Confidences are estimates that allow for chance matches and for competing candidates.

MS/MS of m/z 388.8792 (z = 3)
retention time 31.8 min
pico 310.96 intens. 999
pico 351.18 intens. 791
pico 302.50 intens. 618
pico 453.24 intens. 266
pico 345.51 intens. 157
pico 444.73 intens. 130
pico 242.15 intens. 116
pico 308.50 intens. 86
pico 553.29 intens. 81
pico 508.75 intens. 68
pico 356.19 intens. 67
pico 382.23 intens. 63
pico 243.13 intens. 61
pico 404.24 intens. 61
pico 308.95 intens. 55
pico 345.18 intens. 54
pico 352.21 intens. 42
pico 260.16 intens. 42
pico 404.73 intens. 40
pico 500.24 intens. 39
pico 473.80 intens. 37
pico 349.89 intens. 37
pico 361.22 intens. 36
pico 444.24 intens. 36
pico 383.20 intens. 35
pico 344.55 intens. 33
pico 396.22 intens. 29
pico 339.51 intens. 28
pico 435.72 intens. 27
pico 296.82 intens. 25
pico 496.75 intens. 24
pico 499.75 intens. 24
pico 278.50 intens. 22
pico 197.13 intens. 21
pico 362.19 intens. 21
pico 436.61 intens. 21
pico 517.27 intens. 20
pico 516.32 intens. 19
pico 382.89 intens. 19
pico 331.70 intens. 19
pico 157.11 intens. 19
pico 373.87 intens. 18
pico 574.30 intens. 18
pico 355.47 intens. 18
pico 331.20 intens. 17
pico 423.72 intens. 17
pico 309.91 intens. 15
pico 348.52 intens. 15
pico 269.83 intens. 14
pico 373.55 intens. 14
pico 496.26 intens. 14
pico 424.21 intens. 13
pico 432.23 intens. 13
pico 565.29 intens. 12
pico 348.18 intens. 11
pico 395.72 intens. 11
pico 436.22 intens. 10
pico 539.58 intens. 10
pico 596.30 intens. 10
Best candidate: RRFSRSDQL [very strong]
Formula: C48H81N19O15
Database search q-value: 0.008
Fragment assignments: 260.16 [y_2] | 157.11 [b_2^2+] | 352.21 [b_5^2+] | 395.72 [b_6^2+] | 453.24 [b_7^2+] | 517.27 [b_8^2+] | 242.15 [y_2-18] | 243.13 [y_2-17] | 444.24 [b_7-18^2+] | 444.73 [b_7-17^2+] | 508.75 [b_8-17^2+] | 383.20 [parent-17^3+]

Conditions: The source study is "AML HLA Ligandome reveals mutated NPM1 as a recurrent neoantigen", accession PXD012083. The sample was taken from Homo sapiens. Experimental condition: material: peripheral blood mononuclear cells; clinical group: acute myeloid leukemia; extract: HLA-bound peptides (immunoprecipitation). No protease digestion was performed before the peptides were measured. Peptide fragmentation: CID.